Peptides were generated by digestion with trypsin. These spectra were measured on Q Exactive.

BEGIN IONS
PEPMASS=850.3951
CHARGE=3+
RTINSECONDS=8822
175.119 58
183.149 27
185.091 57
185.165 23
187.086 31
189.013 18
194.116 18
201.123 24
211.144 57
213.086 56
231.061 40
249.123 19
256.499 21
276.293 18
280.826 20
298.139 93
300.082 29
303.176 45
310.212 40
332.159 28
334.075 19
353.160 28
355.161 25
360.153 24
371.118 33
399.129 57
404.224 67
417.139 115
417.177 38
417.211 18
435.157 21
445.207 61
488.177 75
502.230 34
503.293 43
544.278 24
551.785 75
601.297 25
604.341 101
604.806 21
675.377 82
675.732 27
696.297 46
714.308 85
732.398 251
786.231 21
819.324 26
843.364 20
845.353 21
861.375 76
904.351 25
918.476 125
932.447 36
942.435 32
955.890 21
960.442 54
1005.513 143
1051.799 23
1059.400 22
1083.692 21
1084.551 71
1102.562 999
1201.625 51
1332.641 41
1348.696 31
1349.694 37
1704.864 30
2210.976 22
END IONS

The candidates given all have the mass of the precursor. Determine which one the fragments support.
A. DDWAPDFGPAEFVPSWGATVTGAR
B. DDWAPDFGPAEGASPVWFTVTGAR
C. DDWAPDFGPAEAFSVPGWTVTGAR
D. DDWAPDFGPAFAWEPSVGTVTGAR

The answer is A. b and y ions matched: 17 for A, 10 for B, 10 for C and 9 for D.

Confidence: firm, 99%
Peak annotations:
y1: 175.119
internal PS: 185.091
internal TV: 201.123
internal PD: 213.086
b2: 231.061
internal PAE: 298.139
y3: 303.176
internal GPAE: 355.161
internal PDF: 360.153
b3-H2O: 399.129
y4: 404.224
b3: 417.139
internal PDFG: 417.177
internal PAEF: 445.207
b4: 488.177
y5: 503.293
internal PAEFV: 544.278
y11++: 551.785
y6: 604.341
y7: 675.377
y8: 732.398
b8: 904.351
y9: 918.476
y10: 1005.513
y11-H2O: 1084.551
y11: 1102.562
y12: 1201.625
y13: 1348.696
y13 isotope: 1349.694